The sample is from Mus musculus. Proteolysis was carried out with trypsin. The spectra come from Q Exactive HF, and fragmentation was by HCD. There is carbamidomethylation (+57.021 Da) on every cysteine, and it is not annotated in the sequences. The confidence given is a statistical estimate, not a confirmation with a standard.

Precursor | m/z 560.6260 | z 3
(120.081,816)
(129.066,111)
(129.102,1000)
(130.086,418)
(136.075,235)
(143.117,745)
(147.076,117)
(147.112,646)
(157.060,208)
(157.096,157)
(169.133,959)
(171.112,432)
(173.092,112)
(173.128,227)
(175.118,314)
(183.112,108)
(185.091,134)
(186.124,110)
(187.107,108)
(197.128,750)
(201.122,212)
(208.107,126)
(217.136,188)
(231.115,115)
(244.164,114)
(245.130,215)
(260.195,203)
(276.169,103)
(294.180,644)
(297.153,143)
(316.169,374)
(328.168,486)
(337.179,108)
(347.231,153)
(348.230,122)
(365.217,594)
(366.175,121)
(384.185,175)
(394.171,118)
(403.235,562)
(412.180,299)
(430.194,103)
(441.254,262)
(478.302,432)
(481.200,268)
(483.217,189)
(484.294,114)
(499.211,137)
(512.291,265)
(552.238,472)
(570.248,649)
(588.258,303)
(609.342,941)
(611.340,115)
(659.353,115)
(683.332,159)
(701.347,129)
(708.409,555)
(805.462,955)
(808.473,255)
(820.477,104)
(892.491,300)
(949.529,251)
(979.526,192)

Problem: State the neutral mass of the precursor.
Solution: Subtract 1.00728 from the m/z and multiply the result by 3: 1678.856 Da.

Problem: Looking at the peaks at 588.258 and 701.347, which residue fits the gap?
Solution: The spacing comes out at 113.089. That corresponds to leucine or isoleucine (L/I), residue mass 113.084.

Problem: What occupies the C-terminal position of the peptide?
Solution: It is lysine (K).

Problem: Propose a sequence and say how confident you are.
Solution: EGKDASLSSPVMLAFK
P(correct): 0.99
Close rivals: -

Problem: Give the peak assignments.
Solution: imm F at 120.08, y1-18 at 129.10, y1-17 at 130.09, y1 at 147.11, int(SP-28) at 157.10, int(PV-28) at 169.13, int(SL-28) at 173.13, y3^2+ at 183.11, int(SP) at 185.09, int(GK) at 186.12, int(PV) at 197.13, int(SL) at 201.12, int(ML-28) at 217.14, int(VM) at 231.12, int(ML) at 245.13, y2-18 at 276.17, y2 at 294.18, b3-18 at 297.15, int(MLA) at 316.17, int(PVM) at 328.17, y3 at 365.22, y7^2+ at 403.24, b4-18 at 412.18, b4 at 430.19, int(PVML) at 441.25, y4 at 478.30, b5-18 at 483.22, int(PVMLA) at 512.29, b6-18 at 570.25, b6 at 588.26, y5 at 609.34, int(PVMLAF) at 659.35, b7-18 at 683.33, b7 at 701.35, y6 at 708.41, y7 at 805.46, y8 at 892.49, y9 at 979.53

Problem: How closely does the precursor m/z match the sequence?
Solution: The m/z calculates to 560.6273, so the error is -2.3 ppm.